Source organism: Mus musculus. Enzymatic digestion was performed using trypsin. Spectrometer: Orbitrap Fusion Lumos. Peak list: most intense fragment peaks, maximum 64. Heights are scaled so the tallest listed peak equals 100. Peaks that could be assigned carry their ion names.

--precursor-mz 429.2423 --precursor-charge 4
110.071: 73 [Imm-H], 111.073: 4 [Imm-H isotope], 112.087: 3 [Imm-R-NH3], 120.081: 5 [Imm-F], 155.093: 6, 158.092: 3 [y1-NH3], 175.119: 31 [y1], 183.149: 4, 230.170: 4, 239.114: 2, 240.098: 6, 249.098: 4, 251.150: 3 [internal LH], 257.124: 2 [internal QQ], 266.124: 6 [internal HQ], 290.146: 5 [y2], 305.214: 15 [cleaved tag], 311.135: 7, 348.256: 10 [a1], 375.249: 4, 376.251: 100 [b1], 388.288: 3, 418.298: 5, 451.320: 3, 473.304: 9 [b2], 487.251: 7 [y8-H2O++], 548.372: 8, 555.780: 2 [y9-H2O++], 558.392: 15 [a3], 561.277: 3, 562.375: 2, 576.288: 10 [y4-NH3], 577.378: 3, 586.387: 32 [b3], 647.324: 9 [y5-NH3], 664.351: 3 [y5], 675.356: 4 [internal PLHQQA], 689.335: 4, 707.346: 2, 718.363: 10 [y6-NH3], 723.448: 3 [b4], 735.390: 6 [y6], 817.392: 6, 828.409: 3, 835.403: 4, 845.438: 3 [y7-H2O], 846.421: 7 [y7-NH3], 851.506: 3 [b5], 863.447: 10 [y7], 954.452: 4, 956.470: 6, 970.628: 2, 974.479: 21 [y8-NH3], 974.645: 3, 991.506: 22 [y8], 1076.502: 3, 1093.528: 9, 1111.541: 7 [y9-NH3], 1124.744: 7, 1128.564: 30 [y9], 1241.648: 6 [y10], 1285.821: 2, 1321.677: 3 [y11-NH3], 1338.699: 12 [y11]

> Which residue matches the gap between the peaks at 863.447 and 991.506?
It works out to 128.059, which fits glutamine (Q) (residue mass 128.059).

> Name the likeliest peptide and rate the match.
* [TMTpro]-APLHQQAAFRDR: near certain, 99%

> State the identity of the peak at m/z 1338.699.
The peak at m/z 1338.699 is the ion y11, which here means the last 11 residues (PLHQQAAFRDR), charge 1+.

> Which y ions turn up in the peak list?
y1, y2, y5, y6, y7, y8, y9, y10 and y11.